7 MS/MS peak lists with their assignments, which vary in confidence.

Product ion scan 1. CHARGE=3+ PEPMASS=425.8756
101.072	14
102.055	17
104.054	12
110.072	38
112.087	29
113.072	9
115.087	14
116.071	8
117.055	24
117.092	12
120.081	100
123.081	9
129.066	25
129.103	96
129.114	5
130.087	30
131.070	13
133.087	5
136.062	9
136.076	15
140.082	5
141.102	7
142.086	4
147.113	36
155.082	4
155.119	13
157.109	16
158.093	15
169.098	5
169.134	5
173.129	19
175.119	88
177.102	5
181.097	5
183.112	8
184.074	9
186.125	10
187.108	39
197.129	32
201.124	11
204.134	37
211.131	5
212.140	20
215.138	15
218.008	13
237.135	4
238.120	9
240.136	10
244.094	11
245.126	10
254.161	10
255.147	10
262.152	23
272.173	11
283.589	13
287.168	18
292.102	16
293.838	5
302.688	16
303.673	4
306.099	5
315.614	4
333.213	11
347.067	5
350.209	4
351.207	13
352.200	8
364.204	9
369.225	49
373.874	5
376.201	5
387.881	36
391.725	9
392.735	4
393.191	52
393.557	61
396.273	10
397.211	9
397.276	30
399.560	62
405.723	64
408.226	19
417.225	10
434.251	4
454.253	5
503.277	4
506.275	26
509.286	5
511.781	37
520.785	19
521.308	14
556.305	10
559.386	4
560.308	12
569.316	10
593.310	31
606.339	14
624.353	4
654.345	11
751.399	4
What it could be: {"KKSSAT[+79.9663]SLMSR": 0.40, "KKSS[+79.9663]ATSLMSR": 0.30, "KKS[+79.9663]SATSLMSR": 0.25}
Too few site-determining ions to place the modification firmly.
Taxon: Neurospora crassa
Peak annotations for the first candidate: 104.054: imm M, 112.087: imm R-NH3, 129.103: b2++, 129.114: imm R, 157.109: y1-H2O+, 158.093: y1-NH3+, 175.119: y1+, 245.126: y2-NH3+, 262.152: y2+, 393.191: y3+, 506.275: y4+, 593.310: y5+

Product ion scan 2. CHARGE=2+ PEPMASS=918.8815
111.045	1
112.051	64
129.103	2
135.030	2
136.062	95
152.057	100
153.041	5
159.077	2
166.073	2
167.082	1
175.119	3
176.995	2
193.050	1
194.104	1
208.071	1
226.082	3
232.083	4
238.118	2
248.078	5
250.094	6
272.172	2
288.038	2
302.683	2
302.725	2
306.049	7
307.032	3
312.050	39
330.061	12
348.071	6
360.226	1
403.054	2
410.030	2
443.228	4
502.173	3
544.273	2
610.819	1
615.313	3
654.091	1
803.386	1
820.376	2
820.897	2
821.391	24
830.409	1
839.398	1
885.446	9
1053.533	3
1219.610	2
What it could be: {"APS[+79.9663]PSPS[+79.9663]PAPPSGSSTPR": 0.50, "APS[+79.9663]PS[+79.9663]PSPAPPSGSSTPR": 0.25, "APSPS[+79.9663]PS[+79.9663]PAPPSGSSTPR": 0.10}
Too few site-determining ions to place the modification firmly.
Taxon: Neurospora crassa
Peak annotations for the first candidate: 175.119: y1+, 238.118: b3-H3PO4+, 272.172: y2+, 443.228: y9++, 502.173: b5-H2O+, 885.446: y9+, 1053.533: y11+, 1219.610: y13-H3PO4+

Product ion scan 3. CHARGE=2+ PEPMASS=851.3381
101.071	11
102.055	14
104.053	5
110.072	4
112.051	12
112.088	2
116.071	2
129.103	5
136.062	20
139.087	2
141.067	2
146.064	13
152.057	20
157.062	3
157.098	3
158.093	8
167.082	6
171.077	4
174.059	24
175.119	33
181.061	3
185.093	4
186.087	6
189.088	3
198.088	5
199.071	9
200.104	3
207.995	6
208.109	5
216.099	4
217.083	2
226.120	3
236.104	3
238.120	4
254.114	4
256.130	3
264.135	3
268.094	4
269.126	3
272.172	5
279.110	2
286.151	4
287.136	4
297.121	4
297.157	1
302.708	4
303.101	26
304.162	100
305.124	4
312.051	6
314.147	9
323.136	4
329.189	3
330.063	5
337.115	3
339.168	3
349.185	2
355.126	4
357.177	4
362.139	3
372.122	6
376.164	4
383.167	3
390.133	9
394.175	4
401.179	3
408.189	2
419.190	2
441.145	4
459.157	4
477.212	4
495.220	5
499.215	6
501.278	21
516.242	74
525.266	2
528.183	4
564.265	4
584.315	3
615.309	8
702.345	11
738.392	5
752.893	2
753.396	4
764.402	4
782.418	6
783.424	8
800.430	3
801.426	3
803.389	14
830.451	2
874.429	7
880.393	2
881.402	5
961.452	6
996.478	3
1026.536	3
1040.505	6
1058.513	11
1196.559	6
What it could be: {"[+42.0106]-MESSS[+79.9663]PSATSVPDER": 0.85, "[+42.0106]-MESS[+79.9663]SPSATSVPDER": 0.10}
Too few site-determining ions to place the modification firmly.
Taxon: Neurospora crassa; Order not fixed by the main ion series: S4-S5
Peak annotations for the first candidate: 102.055: imm E, 104.053: imm M, 112.088: imm R-NH3, 146.064: a1+, 157.098: internal PS-CO, 158.093: y1-NH3+, 167.082: internal PS-H2O, 171.077: internal TS-H2O, 174.059: b1+, 175.119: y1+, 185.093: internal PS, 189.088: internal TS, 199.071: internal ES-H2O, 217.083: internal ES, 238.120: internal PSA-H2O, 256.130: internal PSA, 286.151: y2-H2O+, 287.136: y2-NH3+, 303.101: b2+, 304.162: y2+, 357.177: internal PSAT, 362.139: a3+, 372.122: b3-H2O+, 390.133: b3+, 401.179: y3-H2O+, 419.190: y3+, 459.157: b4-H2O+, 499.215: y4-NH3+, 516.242: y4+, 564.265: y11-H3PO4++, 615.309: y5+, 702.345: y6+, 803.389: y7+, 874.429: y8+, 961.452: y9+, 1040.505: y10-H2O+, 1058.513: y10+

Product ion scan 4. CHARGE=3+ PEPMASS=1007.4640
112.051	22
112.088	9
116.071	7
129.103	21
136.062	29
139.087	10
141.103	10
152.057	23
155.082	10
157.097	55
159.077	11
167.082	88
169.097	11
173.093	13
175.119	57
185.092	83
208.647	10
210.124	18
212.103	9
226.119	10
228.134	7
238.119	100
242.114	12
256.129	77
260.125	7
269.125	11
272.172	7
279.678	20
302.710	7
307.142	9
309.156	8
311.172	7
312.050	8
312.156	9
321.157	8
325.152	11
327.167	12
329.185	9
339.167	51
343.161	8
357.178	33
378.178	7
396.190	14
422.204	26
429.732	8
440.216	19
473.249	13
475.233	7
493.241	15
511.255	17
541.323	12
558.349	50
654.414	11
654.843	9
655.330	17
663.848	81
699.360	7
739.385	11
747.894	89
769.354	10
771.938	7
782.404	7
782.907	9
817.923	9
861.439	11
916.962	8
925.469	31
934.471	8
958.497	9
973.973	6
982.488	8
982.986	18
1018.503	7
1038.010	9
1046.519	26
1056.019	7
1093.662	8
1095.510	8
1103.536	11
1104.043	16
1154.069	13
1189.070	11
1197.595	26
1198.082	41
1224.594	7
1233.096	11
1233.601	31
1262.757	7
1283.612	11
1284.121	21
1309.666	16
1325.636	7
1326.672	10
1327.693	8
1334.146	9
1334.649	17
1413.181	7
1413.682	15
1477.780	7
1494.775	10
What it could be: {"PSATTASTNGANGASAS[+79.9663]PAPGNLSANDNIRR": 0.98}
Taxon: Neurospora crassa; Order not fixed by the main ion series: P1-S2, T5-N9, G10-S17, P20-L23, A25-D27, N28-R30
Peak annotations: 112.088: imm R-NH3, 141.103: internal PA-CO, 155.082: internal PG, 157.097: a2+, 159.077: internal SA, 167.082: b2-H2O+, 169.097: internal PA, 173.093: internal AT, 175.119: y1+, 185.092: b2+, 226.119: internal APG, 228.134: a3+, 238.119: b3-H2O+, 242.114: internal SAT-H2O, 256.129: b3+, 260.125: internal SAT, 269.125: internal PGN, 279.678: y4++, 329.185: a4+, 339.167: b4-H2O+, 343.161: internal DNI, 357.178: b4+, 429.732: y7++, 440.216: b5-H2O+, 473.249: y8++, 511.255: b6-H2O+, 541.323: y4-NH3+, 558.349: y4+, 654.843: y12-H2O++, 655.330: y12-NH3++, 663.848: y12++, 699.360: y13++, 739.385: y14-NH3++, 747.894: y14++, 782.404: y15-H3PO4++, 782.907: y15-H3PO4++ isotope, 817.923: y16-H3PO4++, 861.439: y17-H3PO4++, 925.469: y19-H3PO4++, 982.488: y20-H3PO4++, 982.986: y20-H3PO4++ isotope, 1046.519: y22-H3PO4++, 1095.510: y22++, 1103.536: y23-H3PO4++, 1104.043: y23-H3PO4++ isotope, 1154.069: y24-H3PO4++, 1197.595: y25-H3PO4++, 1233.096: y26-H3PO4++, 1233.601: y26-H3PO4++ isotope, 1283.612: y27-H3PO4++, 1284.121: y27-H3PO4++ isotope, 1309.666: y12-NH3+, 1334.146: y28-H3PO4++, 1334.649: y28-H3PO4++ isotope, 1413.181: y30-H3PO4++, 1413.682: y30-H3PO4++ isotope, 1494.775: y14+

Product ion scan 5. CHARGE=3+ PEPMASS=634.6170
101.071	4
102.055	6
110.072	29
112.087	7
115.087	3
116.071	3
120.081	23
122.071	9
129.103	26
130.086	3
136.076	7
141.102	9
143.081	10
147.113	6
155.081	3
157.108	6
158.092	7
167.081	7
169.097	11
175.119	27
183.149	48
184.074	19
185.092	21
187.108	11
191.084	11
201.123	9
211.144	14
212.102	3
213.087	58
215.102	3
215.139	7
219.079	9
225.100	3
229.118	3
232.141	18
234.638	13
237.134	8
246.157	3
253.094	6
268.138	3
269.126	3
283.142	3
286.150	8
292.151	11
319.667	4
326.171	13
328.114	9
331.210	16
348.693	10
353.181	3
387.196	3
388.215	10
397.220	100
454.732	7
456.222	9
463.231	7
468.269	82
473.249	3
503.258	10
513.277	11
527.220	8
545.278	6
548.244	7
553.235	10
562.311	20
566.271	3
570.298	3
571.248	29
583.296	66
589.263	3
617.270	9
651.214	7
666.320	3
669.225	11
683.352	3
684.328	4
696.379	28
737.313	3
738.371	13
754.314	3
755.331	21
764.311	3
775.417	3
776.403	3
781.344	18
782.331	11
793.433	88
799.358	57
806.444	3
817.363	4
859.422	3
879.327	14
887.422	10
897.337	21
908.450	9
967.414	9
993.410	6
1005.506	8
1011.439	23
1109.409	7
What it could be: {"ERTS[+79.9663]DIDPDPLDHVGR": 0.85, "ERT[+79.9663]SDIDPDPLDHVGR": 0.10}
Too few site-determining ions to place the modification firmly.
Taxon: Neurospora crassa; Order not fixed by the main ion series: E1-R2, S4-D5, I6-D7
Peak annotations for the first candidate: 102.055: a1+, 110.072: imm H, 112.087: imm R-NH3, 157.108: y1-H2O+, 158.092: y1-NH3+, 175.119: y1+, 183.149: internal PL-CO, 185.092: internal DP-CO, 201.123: internal DI-CO, 211.144: internal PL, 213.087: internal DP, 225.100: internal DH-CO, 229.118: internal DI, 232.141: y2+, 234.638: y4++, 237.134: internal HV, 253.094: internal DH, 268.138: b2-H2O+, 269.126: b2-NH3+, 283.142: y5-H2O++, 286.150: b2+, 292.151: y5++, 326.171: internal IDP, 328.114: internal DPD, 331.210: y3+, 348.693: y6++, 387.196: b3+, 388.215: y7-H2O++, 397.220: y7++, 454.732: y8++, 456.222: b4-H3PO4+, 463.231: internal PLDH, 468.269: y4+, 503.258: y9++, 566.271: y5-NH3+, 571.248: b5-H3PO4+, 583.296: y5+, 651.214: b5-H2O+, 666.320: y12-NH3++, 669.225: b5+, 684.328: b6-H3PO4+, 696.379: y6+, 775.417: y7-H2O+, 776.403: y7-NH3+, 793.433: y7+, 799.358: b7-H3PO4+, 879.327: b7-H2O+, 897.337: b7+, 908.450: y8+, 1005.506: y9+, 1011.439: b9-H3PO4+, 1109.409: b9+

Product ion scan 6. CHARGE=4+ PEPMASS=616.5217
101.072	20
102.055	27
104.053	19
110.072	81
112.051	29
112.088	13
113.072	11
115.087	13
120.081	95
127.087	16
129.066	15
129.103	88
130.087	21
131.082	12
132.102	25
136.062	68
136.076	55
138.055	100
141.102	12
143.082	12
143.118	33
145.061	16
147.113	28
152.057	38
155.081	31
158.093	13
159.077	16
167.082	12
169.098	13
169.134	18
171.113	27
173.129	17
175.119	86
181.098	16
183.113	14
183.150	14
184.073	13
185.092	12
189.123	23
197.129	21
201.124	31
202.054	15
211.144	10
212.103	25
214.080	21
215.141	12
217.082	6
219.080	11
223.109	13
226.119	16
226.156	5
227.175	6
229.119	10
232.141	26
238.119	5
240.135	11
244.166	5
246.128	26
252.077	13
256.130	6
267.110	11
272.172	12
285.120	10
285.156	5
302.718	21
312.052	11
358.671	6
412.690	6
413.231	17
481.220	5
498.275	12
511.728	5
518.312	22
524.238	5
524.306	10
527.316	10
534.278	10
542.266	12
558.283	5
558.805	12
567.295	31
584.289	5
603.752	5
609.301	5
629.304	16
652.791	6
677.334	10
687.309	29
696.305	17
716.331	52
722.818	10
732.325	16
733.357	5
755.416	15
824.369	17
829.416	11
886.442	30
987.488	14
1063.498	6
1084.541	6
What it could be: {"AM[+15.9949]GSNQAHSGQLT[+79.9663]PTGLSSETHR": 0.90}
Taxon: Neurospora crassa; Order not fixed by the main ion series: A1-M2, G3-T13, T21-H22
Peak annotations: 101.072: imm Q, 102.055: imm E, 104.053: imm M, 110.072: imm H, 112.088: imm R-NH3, 155.081: b2-CH4SO+, 158.093: y1-NH3+, 175.119: y1+, 212.103: b3-CH4SO+, 219.080: b2+, 358.671: y6++, 413.231: y3+, 542.266: y4+, 584.289: y11-H3PO4++, 629.304: y5+, 716.331: y6+, 829.416: y7+, 886.442: y8+, 987.488: y9+, 1084.541: y10+

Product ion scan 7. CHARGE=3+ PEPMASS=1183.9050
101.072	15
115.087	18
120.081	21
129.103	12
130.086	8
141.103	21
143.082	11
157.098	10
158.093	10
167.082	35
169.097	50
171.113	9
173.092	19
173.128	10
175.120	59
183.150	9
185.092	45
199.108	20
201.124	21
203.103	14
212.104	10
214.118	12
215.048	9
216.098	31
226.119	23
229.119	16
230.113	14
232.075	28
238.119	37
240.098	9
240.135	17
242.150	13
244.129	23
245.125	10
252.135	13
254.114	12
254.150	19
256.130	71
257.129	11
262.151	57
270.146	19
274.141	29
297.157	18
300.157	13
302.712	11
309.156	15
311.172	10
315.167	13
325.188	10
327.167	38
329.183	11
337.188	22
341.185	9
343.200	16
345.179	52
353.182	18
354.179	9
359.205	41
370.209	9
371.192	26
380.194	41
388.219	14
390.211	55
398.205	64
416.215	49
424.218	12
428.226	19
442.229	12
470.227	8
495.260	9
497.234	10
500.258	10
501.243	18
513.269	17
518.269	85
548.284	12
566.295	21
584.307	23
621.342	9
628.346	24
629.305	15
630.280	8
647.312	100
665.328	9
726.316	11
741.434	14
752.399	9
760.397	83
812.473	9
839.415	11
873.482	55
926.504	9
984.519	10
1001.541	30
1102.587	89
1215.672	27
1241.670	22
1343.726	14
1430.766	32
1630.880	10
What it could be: {"TTAAAPAPASTAS[+79.9663]PSSGNVEASLSQITQLLEQQSR": 0.70, "TTAAAPAPAST[+79.9663]ASPSSGNVEASLSQITQLLEQQSR": 0.10, "TTAAAPAPAS[+79.9663]TASPSSGNVEASLSQITQLLEQQSR": 0.05}
Too few site-determining ions to place the modification firmly.
Taxon: Neurospora crassa
Peak annotations for the first candidate: 101.072: imm Q, 115.087: internal AA-CO, 141.103: internal AP-CO, 143.082: internal AA, 158.093: y1-NH3+, 169.097: internal AP, 173.092: internal TA, 173.128: internal SL-CO, 175.120: y1+, 185.092: b2-H2O+, 201.124: internal SL, 203.103: b2+, 212.104: internal TQ-H2O, 214.118: internal NV, 216.098: internal SQ, 226.119: internal TAA-H2O, 229.119: internal VE, 230.113: internal TQ, 240.135: internal AAP, 242.150: internal QI, 244.129: internal TAA, 245.125: y2-NH3+, 256.130: b3-H2O+, 262.151: y2+, 274.141: b3+, 300.157: internal VEA, 311.172: internal AAAP, 315.167: internal TAAA, 325.188: internal QIT-H2O, 327.167: b4-H2O+, 329.183: internal LSQ, 337.188: internal APAP, 343.200: internal QIT, 345.179: b4+, 353.182: internal LEQ-H2O, 371.192: internal LEQ, 388.219: a5+, 390.211: y3+, 398.205: b5-H2O+, 416.215: b5+, 424.218: internal PAPAS, 495.260: b6-H2O+, 500.258: y4-H2O+, 501.243: y4-NH3+, 513.269: b6+, 518.269: y4+, 566.295: b7-H2O+, 584.307: b7+, 629.305: y5-H2O+, 630.280: y5-NH3+, 647.312: y5+, 752.399: b9+, 760.397: y6+, 873.482: y7+, 984.519: y8-NH3+, 1001.541: y8+, 1102.587: y9+, 1215.672: y10+, 1343.726: y11+, 1430.766: y12+, 1630.880: y14+

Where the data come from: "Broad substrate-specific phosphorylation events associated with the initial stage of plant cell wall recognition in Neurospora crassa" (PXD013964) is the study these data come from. Species sampled: Neurospora crassa. Enzyme: trypsin. Measurements were performed with Q Exactive as the instrument.